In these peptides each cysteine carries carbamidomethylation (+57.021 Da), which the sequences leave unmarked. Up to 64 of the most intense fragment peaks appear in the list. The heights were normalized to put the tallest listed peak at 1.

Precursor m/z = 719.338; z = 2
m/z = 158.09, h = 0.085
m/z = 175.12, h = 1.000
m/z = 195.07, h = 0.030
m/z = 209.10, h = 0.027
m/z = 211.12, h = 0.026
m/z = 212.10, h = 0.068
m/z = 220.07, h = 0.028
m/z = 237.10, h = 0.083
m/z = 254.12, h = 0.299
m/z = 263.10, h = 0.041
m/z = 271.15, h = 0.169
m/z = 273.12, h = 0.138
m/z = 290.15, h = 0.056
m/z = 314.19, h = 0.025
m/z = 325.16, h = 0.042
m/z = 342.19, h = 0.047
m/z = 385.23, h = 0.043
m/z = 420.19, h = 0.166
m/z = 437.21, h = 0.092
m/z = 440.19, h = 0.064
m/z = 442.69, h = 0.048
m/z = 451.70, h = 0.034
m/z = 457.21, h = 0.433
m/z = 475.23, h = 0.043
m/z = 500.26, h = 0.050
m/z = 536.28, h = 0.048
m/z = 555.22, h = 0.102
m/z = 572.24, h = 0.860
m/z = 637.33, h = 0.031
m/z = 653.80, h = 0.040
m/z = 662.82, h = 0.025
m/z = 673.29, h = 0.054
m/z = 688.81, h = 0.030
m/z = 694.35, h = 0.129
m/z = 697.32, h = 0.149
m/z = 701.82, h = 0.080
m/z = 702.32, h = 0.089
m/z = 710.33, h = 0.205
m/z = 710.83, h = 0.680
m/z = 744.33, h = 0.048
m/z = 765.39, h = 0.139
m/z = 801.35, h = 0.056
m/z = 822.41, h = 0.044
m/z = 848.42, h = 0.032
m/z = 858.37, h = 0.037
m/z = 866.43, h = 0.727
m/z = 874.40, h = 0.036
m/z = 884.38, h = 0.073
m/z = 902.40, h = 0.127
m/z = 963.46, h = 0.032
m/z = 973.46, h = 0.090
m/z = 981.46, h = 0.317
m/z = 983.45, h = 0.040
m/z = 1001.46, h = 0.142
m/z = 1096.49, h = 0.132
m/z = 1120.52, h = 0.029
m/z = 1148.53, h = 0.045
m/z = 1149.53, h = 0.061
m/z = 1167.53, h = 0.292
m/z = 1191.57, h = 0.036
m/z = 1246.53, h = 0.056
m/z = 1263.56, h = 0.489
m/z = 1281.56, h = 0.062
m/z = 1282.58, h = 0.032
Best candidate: NRADDTAGTVFDR, 99%
Elemental formula: C58H92N20O23
Bond coverage: 11 of 12
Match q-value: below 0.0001
Source protein: NADH-dependent flavin oxidoreductase, Oye family (SPO2615, Q5LQ81)
Observed mass: 1436.661 Da
Order not fixed by the main ion series: N1-R2
Peak identities:
| m/z | ion |
|---|---|
| 175.12 | y(1)+ |
| 290.15 | y(2)+ |
| 437.21 | y(3)+ |
| 536.28 | y(4)+ |
| 637.33 | y(5)+ |
| 694.35 | y(6)+ |
| 765.39 | y(7)+ |
| 866.43 | y(8)+ |
| 981.46 | y(9)+ |
| 1096.49 | y(10)+ |
| 1167.53 | y(11)+ |
| 271.15 | b(2)+ |
| 342.19 | b(3)+ |
| 457.21 | b(4)+ |
| 572.24 | b(5)+ |
| 673.29 | b(6)+ |
| 744.33 | b(7)+ |
| 801.35 | b(8)+ |
| 902.40 | b(9)+ |
| 451.70 | b(9)++ |
| 1001.46 | b(10)+ |
| 1148.53 | b(11)+ |
| 1263.56 | b(12)+ |
| 158.09 | y(1)-NH3+ |
| 273.12 | y(2)-NH3+ |
| 420.19 | y(3)-NH3+ |
| 848.42 | y(8)-H2O+ |
| 963.46 | y(9)-H2O+ |
| 653.80 | y(12)-NH3++ |
| 254.12 | b(2)-NH3+ |
| 325.16 | b(3)-NH3+ |
| 440.19 | b(4)-NH3+ |
| 555.22 | b(5)-NH3+ |
| 884.38 | b(9)-H2O+ |
| 442.69 | b(9)-H2O++ |
| 983.45 | b(10)-H2O+ |
| 1246.53 | b(12)-NH3+ |
| 314.19 | a(3)+ |
| 874.40 | a(9)+ |
| 973.46 | a(10)+ |
| 710.33 | parent-H2O++ |
| 710.83 | parent-NH3++ |
| 263.10 | int. FD |
| 1149.53 | b(11)+ M+1 |

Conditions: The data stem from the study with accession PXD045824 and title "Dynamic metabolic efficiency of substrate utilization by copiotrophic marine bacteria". Organisms in this study: Alteromonas macleodii and Ruegeria pomeroyi DSS-3. The sample: strain: DSS-3; material: cells; medium: acetate. Protease used: trypsin. The mass spectrometer used for acquisition was Orbitrap Fusion.